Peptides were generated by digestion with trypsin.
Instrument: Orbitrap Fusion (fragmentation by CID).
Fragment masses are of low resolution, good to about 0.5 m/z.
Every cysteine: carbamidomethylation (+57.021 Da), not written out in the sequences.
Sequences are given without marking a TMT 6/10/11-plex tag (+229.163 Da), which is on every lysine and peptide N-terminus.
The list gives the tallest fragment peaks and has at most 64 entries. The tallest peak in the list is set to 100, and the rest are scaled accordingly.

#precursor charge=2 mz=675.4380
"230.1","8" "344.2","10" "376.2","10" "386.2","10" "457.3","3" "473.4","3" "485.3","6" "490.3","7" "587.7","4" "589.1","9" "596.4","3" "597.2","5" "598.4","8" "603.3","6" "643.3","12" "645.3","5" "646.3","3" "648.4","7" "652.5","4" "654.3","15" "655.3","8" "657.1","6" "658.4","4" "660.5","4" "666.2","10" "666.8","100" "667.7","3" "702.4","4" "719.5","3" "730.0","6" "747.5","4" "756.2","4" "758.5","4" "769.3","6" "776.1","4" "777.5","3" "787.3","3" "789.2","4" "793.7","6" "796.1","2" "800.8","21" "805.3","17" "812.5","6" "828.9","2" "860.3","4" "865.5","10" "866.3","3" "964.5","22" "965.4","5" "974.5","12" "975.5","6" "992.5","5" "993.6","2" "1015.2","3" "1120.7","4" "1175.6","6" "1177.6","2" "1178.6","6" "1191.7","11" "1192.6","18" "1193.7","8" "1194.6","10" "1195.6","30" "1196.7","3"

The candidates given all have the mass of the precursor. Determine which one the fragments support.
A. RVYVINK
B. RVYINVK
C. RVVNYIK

A, sequence RVYVINK.

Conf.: 99%
Matched peaks: y1 at 376.2, b1 at 386.2, a2 at 457.3, b2 at 485.3, y2 at 490.3, y3 at 603.3, b3 at 648.4, precursor-H2O++ at 666.8, y4 at 702.4, b4 at 747.5, y5 at 865.5, y5 iso1 at 866.3, y6 at 964.5, y6 iso1 at 965.4, b6 at 974.5, b6 iso1 at 975.5